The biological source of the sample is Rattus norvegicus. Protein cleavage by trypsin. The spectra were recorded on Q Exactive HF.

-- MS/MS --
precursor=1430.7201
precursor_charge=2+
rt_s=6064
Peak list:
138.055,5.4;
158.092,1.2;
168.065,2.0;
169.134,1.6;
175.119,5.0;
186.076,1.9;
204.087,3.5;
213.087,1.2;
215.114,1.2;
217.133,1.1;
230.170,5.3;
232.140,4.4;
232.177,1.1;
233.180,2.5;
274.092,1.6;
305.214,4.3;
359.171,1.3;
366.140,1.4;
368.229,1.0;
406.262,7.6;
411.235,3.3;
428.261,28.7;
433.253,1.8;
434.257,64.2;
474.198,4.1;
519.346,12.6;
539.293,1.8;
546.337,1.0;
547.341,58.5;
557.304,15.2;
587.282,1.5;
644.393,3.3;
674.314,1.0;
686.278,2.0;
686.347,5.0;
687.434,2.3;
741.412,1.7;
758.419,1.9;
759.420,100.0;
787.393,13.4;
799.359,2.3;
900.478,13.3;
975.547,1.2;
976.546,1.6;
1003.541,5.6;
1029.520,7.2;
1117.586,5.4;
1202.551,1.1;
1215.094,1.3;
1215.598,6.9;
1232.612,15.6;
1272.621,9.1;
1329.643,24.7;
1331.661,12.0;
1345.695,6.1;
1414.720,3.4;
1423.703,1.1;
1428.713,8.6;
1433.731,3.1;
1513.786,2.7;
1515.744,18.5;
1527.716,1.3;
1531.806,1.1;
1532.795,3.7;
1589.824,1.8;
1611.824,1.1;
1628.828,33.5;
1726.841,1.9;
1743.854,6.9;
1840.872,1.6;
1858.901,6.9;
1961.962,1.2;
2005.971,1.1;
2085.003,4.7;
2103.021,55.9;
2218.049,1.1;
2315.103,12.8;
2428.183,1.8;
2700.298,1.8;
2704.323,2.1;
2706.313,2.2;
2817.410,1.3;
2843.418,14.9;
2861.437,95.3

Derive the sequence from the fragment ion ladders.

The precursor at m/z 1430.7201, charge 2+, has a neutral mass of 2859.426 Da.

y series | from C-terminus | start H2O + H+ (19.018):
y1 175.119: +156.101 = R
y2 232.140: +57.021 = G
y4 428.261: +196.121 = a gap that could be P + V
y5 557.304: +129.043 = E
y6 686.347: +129.043 = E
y7 787.393: +101.046 = T
y8 900.478: +113.085 = L/I
y9 1029.520: +129.042 = E
y10 1215.598: +186.078 = W
y11 1272.621: +57.023 = G
y12 1329.643: +57.022 = G
y13 1428.713: +99.070 = V
y14 1515.744: +87.031 = S
y15 1628.828: +113.084 = L/I
y16 1743.854: +115.026 = D
Spacing between the final y ion and MH+: 1116.58 = a gap (residues unknown)

b series, N-terminal end first, starting from the mass of a proton (1.007):
b1 434.257: +433.250 = E with the terminal +304.21
b2 547.341: +113.084 = L/I
b3 644.393: +97.052 = P
b4 759.420: +115.027 = D
b6 1003.541: +244.121 = a gap that could be F + P, or L/I + M
b7 1117.586: +114.045 = N
b8 1232.612: +115.026 = D
b9 1345.695: +113.083 = L/I
b11 1531.806: +186.111 = a gap that could be S + V

What the steps support is (tmtpro)-ELPD[gap 244.121]NDLSVGGWELTEE[gap 196.121]GR; they leave the rest open. Mass does not tell L from I, so L stands for either.

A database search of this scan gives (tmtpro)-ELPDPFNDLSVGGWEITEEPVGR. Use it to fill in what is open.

PF accounts for the 244.121 gap (calc. 244.121).
PV accounts for the 196.121 gap (calc. 196.121).
The whole peptide comes to 2859.425 Da, against 2859.426 measured.

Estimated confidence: secure
Interpreted peaks:
158.09 y1-NH3
175.12 y1
213.09 internal PD
215.11 y2-NH3
232.14 y2
305.21 cleaved tag
359.17 internal PFN
406.26 a1
411.24 y4-NH3
428.26 y4
434.26 b1
474.20 internal DPFN
519.35 a2
539.29 y5-H2O
547.34 b2
557.30 y5
587.28 internal PFNDL
644.39 b3
674.31 internal PFNDLS
686.28 internal PDPFND
686.35 y6
741.41 b4-H2O
759.42 b4
787.39 y7
900.48 y8
975.55 a6
1003.54 b6
1029.52 y9
1117.59 b7
1215.60 y10
1232.61 b8
1272.62 y11
1329.64 y12
1345.70 b9
1414.72 b10-H2O
1428.71 y13
1513.79 b11-H2O
1515.74 y14
1531.81 b11
1628.83 y15
1726.84 y16-NH3
1743.85 y16
1840.87 y17-NH3
2085.00 y19-NH3